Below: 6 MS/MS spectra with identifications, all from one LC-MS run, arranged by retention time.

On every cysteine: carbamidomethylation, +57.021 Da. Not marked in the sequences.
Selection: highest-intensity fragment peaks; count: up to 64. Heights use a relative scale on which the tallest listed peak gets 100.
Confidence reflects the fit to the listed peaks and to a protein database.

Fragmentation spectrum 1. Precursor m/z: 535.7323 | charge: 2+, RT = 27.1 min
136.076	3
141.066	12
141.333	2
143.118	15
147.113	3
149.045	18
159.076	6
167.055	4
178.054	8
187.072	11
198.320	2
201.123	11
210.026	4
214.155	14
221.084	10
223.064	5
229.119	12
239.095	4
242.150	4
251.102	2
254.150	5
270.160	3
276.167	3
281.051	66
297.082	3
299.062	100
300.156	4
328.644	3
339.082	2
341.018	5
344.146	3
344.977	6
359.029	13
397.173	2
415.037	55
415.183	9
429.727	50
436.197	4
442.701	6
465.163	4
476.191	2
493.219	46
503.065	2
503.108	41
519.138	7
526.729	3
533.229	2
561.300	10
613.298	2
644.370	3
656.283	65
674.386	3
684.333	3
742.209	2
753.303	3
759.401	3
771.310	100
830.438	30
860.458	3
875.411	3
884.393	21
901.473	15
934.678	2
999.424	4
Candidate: ADIDYGCTR
ID confidence: very high, 99%
Close rivals: none found
Calculated mass: 1069.4499 Da
Observed mass: 1069.450 Da
Fragment ions:
136.076	3	Y immonium
141.066	12	none
141.333	2	none
143.118	15	none
147.113	3	none
149.045	18	none
159.076	6	a2
167.055	4	none
178.054	8	none
187.072	11	b2
198.320	2	none
201.123	11	none
210.026	4	none
214.155	14	none
221.084	10	none
223.064	5	none
229.119	12	none
239.095	4	none
242.150	4	none
251.102	2	none
254.150	5	none
270.160	3	none
276.167	3	y2
281.051	66	none
297.082	3	none
299.062	100	none
300.156	4	b3
328.644	3	y5(2+)
339.082	2	none
341.018	5	none
344.146	3	internal DID
344.977	6	none
359.029	13	none
397.173	2	b4-H2O
415.037	55	none
415.183	9	b4
429.727	50	none
436.197	4	y3
442.701	6	y7(2+)
465.163	4	none
476.191	2	y4-NH3
493.219	46	y4
503.065	2	none
503.108	41	none
519.138	7	none
526.729	3	parent-H2O(2+)
533.229	2	none
561.300	10	none
613.298	2	none
644.370	3	none
656.283	65	y5
674.386	3	none
684.333	3	none
742.209	2	none
753.303	3	y6-H2O
759.401	3	none
771.310	100	y6
830.438	30	none
860.458	3	none
875.411	3	none
884.393	21	y7
901.473	15	none
934.678	2	none
999.424	4	y8

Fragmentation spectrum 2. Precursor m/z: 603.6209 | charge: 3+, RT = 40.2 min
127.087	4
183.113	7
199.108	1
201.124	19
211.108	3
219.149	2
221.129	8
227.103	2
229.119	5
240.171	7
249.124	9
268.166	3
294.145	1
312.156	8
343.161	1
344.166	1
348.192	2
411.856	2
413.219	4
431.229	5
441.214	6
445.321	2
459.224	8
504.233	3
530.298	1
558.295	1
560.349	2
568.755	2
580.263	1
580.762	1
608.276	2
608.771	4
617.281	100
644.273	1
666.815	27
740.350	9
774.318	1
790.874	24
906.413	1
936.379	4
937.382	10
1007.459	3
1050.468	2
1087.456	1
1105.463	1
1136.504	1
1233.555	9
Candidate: EVTFVPETANRECEK
ID confidence: very high, 99%
Close rivals: none found
Calculated mass: 1807.8411 Da
Observed mass: 1807.841 Da
Fragment ions:
127.087	4	none
183.113	7	none
199.108	1	internal PE-CO
201.124	19	a2
211.108	3	b2-H2O
219.149	2	none
221.129	8	internal TF-CO
227.103	2	internal PE
229.119	5	b2
240.171	7	none
249.124	9	internal TF
268.166	3	none
294.145	1	none
312.156	8	b3-H2O
343.161	1	none
344.166	1	none
348.192	2	internal VTF
411.856	2	none
413.219	4	none
431.229	5	none
441.214	6	none
445.321	2	none
459.224	8	b4-H2O
504.233	3	y8(2+)
530.298	1	none
558.295	1	b5-H2O
560.349	2	none
568.755	2	y9(2+)
580.263	1	none
580.762	1	none
608.276	2	y10-H2O(2+)
608.771	4	y10-NH3(2+)
617.281	100	y10(2+)
644.273	1	none
666.815	27	y11(2+)
740.350	9	y12(2+)
774.318	1	none
790.874	24	y13(2+)
906.413	1	y7
936.379	4	none
937.382	10	none
1007.459	3	y8
1050.468	2	none
1087.456	1	none
1105.463	1	none
1136.504	1	y9
1233.555	9	y10

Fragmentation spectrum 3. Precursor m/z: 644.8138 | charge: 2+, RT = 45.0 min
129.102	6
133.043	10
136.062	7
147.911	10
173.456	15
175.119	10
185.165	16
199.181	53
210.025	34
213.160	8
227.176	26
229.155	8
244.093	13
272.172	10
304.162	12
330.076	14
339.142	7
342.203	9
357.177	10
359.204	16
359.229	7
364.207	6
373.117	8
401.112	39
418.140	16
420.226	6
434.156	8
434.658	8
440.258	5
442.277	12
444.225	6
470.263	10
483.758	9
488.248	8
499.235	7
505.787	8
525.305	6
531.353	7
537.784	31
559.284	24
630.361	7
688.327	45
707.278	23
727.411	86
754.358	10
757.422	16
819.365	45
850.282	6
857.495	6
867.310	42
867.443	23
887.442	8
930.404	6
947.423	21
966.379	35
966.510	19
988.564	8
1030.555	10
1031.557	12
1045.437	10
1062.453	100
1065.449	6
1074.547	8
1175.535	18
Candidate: ILDQMEAESPR
ID confidence: very high, 99%
Close rivals: none found
Calculated mass: 1287.6129 Da
Observed mass: 1287.613 Da
Fragment ions:
129.102	6	none
133.043	10	none
136.062	7	none
147.911	10	none
173.456	15	none
175.119	10	y1
185.165	16	none
199.181	53	a2
210.025	34	none
213.160	8	none
227.176	26	b2
229.155	8	none
244.093	13	none
272.172	10	y2
304.162	12	none
330.076	14	none
339.142	7	none
342.203	9	b3
357.177	10	internal LDQ
359.204	16	y3
359.229	7	none
364.207	6	none
373.117	8	none
401.112	39	none
418.140	16	none
420.226	6	none
434.156	8	none
434.658	8	none
440.258	5	none
442.277	12	none
444.225	6	none
470.263	10	b4
483.758	9	none
488.248	8	y4
499.235	7	none
505.787	8	none
525.305	6	none
531.353	7	none
537.784	31	none
559.284	24	y5
630.361	7	none
688.327	45	y6
707.278	23	none
727.411	86	none
754.358	10	none
757.422	16	none
819.365	45	y7
850.282	6	none
857.495	6	none
867.310	42	none
867.443	23	none
887.442	8	none
930.404	6	y8-NH3
947.423	21	y8
966.379	35	none
966.510	19	none
988.564	8	none
1030.555	10	none
1031.557	12	none
1045.437	10	none
1062.453	100	y9
1065.449	6	none
1074.547	8	none
1175.535	18	y10

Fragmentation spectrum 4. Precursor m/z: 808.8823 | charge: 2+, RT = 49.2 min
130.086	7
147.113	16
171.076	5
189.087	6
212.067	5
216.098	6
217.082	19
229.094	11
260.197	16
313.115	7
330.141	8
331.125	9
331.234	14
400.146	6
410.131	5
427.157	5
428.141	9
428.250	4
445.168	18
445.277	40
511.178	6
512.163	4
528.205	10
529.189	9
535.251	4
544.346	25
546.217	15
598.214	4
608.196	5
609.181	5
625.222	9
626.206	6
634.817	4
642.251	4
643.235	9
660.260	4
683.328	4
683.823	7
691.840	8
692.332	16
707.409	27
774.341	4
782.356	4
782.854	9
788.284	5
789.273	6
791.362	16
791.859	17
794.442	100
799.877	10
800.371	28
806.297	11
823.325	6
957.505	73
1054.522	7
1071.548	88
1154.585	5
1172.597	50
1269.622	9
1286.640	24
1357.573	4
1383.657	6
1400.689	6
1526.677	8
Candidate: TDNNTNYSYVNAIK
ID confidence: very high, 99%
Close rivals: none found
Calculated mass: 1615.7478 Da
Observed mass: 1615.750 Da
Fragment ions:
130.086	7	y1-NH3
147.113	16	y1
171.076	5	none
189.087	6	a2
212.067	5	none
216.098	6	internal NT
217.082	19	b2
229.094	11	internal NN
260.197	16	y2
313.115	7	b3-H2O
330.141	8	internal NNT
331.125	9	b3
331.234	14	y3
400.146	6	none
410.131	5	none
427.157	5	b4-H2O
428.141	9	b4-NH3
428.250	4	y4-NH3
445.168	18	b4
445.277	40	y4
511.178	6	none
512.163	4	none
528.205	10	b5-H2O
529.189	9	b5-NH3
535.251	4	none
544.346	25	y5
546.217	15	b5
598.214	4	none
608.196	5	none
609.181	5	none
625.222	9	none
626.206	6	none
634.817	4	y11-H2O(2+)
642.251	4	b6-H2O
643.235	9	b6-NH3
660.260	4	b6
683.328	4	none
683.823	7	none
691.840	8	y12-H2O(2+)
692.332	16	y12-NH3(2+)
707.409	27	y6
774.341	4	none
782.356	4	none
782.854	9	none
788.284	5	none
789.273	6	none
791.362	16	none
791.859	17	none
794.442	100	y7
799.877	10	parent-H2O(2+)
800.371	28	parent-NH3(2+)
806.297	11	b7-NH3
823.325	6	b7
957.505	73	y8
1054.522	7	y9-NH3
1071.548	88	y9
1154.585	5	y10-H2O
1172.597	50	y10
1269.622	9	y11-NH3
1286.640	24	y11
1357.573	4	b12
1383.657	6	y12-NH3
1400.689	6	y12
1526.677	8	none

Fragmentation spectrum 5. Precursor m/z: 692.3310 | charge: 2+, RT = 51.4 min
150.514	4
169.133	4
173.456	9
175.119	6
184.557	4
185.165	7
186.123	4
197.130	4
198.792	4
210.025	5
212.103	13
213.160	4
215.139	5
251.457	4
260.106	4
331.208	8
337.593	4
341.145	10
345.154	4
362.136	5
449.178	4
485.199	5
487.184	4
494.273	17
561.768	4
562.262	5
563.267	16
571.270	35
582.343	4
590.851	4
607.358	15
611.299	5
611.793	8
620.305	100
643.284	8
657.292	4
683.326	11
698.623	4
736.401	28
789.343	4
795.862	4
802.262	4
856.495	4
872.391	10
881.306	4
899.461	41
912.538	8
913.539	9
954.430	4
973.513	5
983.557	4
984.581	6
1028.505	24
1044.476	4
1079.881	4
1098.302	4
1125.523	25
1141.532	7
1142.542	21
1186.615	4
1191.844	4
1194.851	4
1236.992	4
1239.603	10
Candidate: GSPNEYEIYGVR
ID confidence: very high, 99%
Close rivals: none found
Calculated mass: 1382.6466 Da
Observed mass: 1382.647 Da
Fragment ions:
150.514	4	none
169.133	4	none
173.456	9	none
175.119	6	y1
184.557	4	none
185.165	7	none
186.123	4	none
197.130	4	none
198.792	4	none
210.025	5	none
212.103	13	internal PN
213.160	4	none
215.139	5	none
251.457	4	none
260.106	4	none
331.208	8	y3
337.593	4	none
341.145	10	internal PNE
345.154	4	none
362.136	5	none
449.178	4	none
485.199	5	b5
487.184	4	none
494.273	17	y4
561.768	4	none
562.262	5	none
563.267	16	y9-NH3(2+)
571.270	35	none
582.343	4	none
590.851	4	none
607.358	15	y5
611.299	5	y10-H2O(2+)
611.793	8	y10-NH3(2+)
620.305	100	y10(2+)
643.284	8	none
657.292	4	none
683.326	11	parent-H2O(2+)
698.623	4	none
736.401	28	y6
789.343	4	none
795.862	4	none
802.262	4	none
856.495	4	none
872.391	10	none
881.306	4	none
899.461	41	y7
912.538	8	none
913.539	9	none
954.430	4	none
973.513	5	none
983.557	4	none
984.581	6	none
1028.505	24	y8
1044.476	4	none
1079.881	4	none
1098.302	4	none
1125.523	25	y9-NH3
1141.532	7	none
1142.542	21	y9
1186.615	4	none
1191.844	4	none
1194.851	4	none
1236.992	4	none
1239.603	10	y10

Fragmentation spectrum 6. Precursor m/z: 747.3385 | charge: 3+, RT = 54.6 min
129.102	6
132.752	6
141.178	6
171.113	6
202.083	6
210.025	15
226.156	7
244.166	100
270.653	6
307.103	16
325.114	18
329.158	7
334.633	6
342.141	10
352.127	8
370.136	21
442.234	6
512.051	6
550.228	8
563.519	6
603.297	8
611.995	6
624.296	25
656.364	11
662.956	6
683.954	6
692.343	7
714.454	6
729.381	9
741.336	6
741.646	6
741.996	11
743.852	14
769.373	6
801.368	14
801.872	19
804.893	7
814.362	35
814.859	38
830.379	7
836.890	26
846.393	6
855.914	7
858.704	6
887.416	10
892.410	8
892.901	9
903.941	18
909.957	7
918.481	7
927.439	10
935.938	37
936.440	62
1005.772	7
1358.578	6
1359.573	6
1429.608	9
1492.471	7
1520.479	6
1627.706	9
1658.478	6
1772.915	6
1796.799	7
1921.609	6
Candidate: [Gln->pyro-Glu]-QGSNPTADM[Oxidation]M[Oxidation]GSLSYIGRDPK
ID confidence: high, 90%
Close rivals: none found
Calculated mass: 2238.9885 Da
Observed mass: 2238.994 Da
Fragment ions:
129.102	6	y1-H2O
132.752	6	none
141.178	6	none
171.113	6	none
202.083	6	none
210.025	15	none
226.156	7	y2-H2O
244.166	100	y2
270.653	6	none
307.103	16	none
325.114	18	none
329.158	7	internal GRD
334.633	6	none
342.141	10	a4
352.127	8	b4-H2O
370.136	21	b4
442.234	6	none
512.051	6	none
550.228	8	b6-H2O
563.519	6	none
603.297	8	none
611.995	6	none
624.296	25	none
656.364	11	none
662.956	6	none
683.954	6	none
692.343	7	none
714.454	6	none
729.381	9	none
741.336	6	parent-H2O(3+)
741.646	6	none
741.996	11	none
743.852	14	y13(2+)
769.373	6	y14-CH4SO(2+)
801.368	14	y14(2+)
801.872	19	y14(2+)+i
804.893	7	y15-CH4SO(2+)
814.362	35	none
814.859	38	none
830.379	7	none
836.890	26	y15(2+)
846.393	6	none
855.914	7	none
858.704	6	none
887.416	10	y16(2+)
892.410	8	none
892.901	9	none
903.941	18	y17-CH4SO(2+)
909.957	7	none
918.481	7	none
927.439	10	none
935.938	37	y17(2+)
936.440	62	y17(2+)+i
1005.772	7	none
1358.578	6	none
1359.573	6	none
1429.608	9	none
1492.471	7	none
1520.479	6	none
1627.706	9	none
1658.478	6	none
1772.915	6	none
1796.799	7	none
1921.609	6	none

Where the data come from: Organism: Dehalococcoides mccartyi CBDB1. The study examines how the proteome and the lysine acetylome of the organohalide-respiring bacterium Dehalococcoides mccartyi strain CBDB1 change across growth phases when it grows on 1,2,3-trichlorobenzene. Triplicate cultures were harvested in exponential and stationary phase. A second experiment also covered the inoculum and a control culture without electron acceptor, alongside transcript quantification of reductive dehalogenase genes. Sample conditions: strain: CBDB1; material: cells; medium: carbonate-buffered synthetic medium with acetate, hydrogen and 1,2,3-trichlorobenzene. The protein sample was treated with trypsin for digestion.